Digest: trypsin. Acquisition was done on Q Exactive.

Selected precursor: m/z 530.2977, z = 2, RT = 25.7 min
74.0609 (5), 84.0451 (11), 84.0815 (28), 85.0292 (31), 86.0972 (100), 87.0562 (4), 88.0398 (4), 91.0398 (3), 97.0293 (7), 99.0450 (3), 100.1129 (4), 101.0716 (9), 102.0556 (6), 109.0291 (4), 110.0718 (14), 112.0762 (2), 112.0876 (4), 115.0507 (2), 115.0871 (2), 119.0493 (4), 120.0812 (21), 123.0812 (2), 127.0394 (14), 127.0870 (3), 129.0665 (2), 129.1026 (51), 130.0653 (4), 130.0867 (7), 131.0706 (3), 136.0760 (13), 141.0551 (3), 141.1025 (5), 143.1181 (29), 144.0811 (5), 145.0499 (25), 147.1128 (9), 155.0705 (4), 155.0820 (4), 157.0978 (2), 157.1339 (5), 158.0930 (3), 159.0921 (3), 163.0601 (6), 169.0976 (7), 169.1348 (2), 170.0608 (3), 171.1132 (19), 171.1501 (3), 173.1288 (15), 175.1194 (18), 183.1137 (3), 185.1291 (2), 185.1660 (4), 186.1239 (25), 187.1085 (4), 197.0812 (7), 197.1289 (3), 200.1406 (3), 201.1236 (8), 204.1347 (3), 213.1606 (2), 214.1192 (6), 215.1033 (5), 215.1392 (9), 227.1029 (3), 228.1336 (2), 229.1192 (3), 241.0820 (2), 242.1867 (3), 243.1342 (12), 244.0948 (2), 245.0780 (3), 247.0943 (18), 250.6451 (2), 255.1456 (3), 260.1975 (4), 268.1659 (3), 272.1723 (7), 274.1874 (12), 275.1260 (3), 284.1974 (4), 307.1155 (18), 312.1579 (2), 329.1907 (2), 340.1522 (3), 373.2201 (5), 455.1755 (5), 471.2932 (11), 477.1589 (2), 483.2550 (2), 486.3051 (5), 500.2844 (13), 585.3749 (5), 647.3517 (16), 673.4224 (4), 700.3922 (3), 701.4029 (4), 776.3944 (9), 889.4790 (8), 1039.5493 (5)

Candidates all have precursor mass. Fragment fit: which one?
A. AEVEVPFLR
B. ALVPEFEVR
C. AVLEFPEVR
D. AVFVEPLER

C

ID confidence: high
What each peak is:
y1	175.1194
y2	274.1874
y4	500.2844
y4(2+)	250.6451
y5	647.3517
y6	776.3944
y7	889.4790
b2	171.1132
b3	284.1974
y1-17	158.0930
y4-17	483.2550
a2	143.1181
imm E-18	84.0451
imm L/I	86.0972
imm E	102.0556
imm R-17	112.0876
imm F	120.0812